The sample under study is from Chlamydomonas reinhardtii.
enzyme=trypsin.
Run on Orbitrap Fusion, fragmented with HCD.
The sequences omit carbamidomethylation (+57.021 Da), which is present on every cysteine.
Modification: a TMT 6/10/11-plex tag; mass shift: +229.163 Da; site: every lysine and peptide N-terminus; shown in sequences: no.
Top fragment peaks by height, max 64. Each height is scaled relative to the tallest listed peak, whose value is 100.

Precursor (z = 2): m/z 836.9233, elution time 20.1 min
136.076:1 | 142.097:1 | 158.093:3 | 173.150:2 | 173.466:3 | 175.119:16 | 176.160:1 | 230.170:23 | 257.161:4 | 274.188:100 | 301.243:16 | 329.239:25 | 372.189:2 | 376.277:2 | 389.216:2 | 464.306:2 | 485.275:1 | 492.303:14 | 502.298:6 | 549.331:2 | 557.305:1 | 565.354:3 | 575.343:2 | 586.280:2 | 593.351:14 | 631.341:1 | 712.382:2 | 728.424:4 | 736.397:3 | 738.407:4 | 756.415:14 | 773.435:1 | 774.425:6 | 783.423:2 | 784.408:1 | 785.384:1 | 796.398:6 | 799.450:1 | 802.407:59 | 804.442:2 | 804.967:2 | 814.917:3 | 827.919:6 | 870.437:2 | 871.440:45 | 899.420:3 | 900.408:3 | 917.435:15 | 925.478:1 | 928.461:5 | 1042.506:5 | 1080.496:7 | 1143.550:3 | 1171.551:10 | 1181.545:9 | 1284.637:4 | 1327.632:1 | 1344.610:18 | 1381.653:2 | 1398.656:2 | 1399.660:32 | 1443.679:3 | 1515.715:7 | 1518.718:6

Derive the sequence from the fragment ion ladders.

The precursor appears at m/z 836.9233 with charge 2+; its neutral mass is 1671.832 Da.

Reading from the C-terminal end, the y series starts at water plus a proton (19.018):
y1 175.119: +156.101 = R
y2 274.188: +99.069 = V
y3 389.216: +115.028 = D
y4 502.298: +113.082 = L/I
y5 631.341: +129.043 = E
y7 802.407: +171.066 = possibly G + N
y8 917.435: +115.028 = D
y9 1080.496: +163.061 = Y
y10 1181.545: +101.049 = T
y11 1344.610: +163.065 = Y
Interval from the last y ion to the full peptide (MH+): 328.23 = V with the terminal +229.16

b series read N-terminus first; origin at a proton (1.007):
b1 329.239: +328.232 = V with the terminal +229.16
b2 492.303: +163.064 = Y
b3 593.351: +101.048 = T
b4 756.415: +163.064 = Y
b5 871.440: +115.025 = D
b6 928.461: +57.021 = G
b7 1042.506: +114.045 = N
b8 1171.551: +129.045 = E
b9 1284.637: +113.086 = L/I
b10 1399.660: +115.023 = D
Between the last b ion and the whole peptide (MH+ - H2O): 255.17 = possibly R + V

Calculated mass 1671.831 Da; matched peptide VYTYDGNELDVR. The steps do not tell L from I, so the letters chosen there are not shown by the ladders.

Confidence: confident, 99%
Interpreted peaks: 175.12 -> y1, 274.19 -> y2, 389.22 -> y3, 502.30 -> y4, 631.34 -> y5, 802.41 -> y7, 917.44 -> y8, 1080.50 -> y9, 1181.55 -> y10, 1344.61 -> y11, 329.24 -> b1, 492.30 -> b2, 593.35 -> b3, 756.42 -> b4, 871.44 -> b5, 928.46 -> b6, 1042.51 -> b7, 1171.55 -> b8, 1284.64 -> b9, 1399.66 -> b10, 158.09 -> y1-NH3, 257.16 -> y2-NH3, 372.19 -> y3-NH3, 485.28 -> y4-NH3, 785.38 -> y7-NH3, 899.42 -> y8-H2O, 900.41 -> y8-NH3, 575.34 -> b3-H2O, 738.41 -> b4-H2O, 1381.65 -> b10-H2O, 301.24 -> a1, 464.31 -> a2, 565.35 -> a3, 728.42 -> a4, 1143.55 -> a8, 827.92 -> parent-H2O++, 136.08 -> imm(Y), 230.17 -> whole tag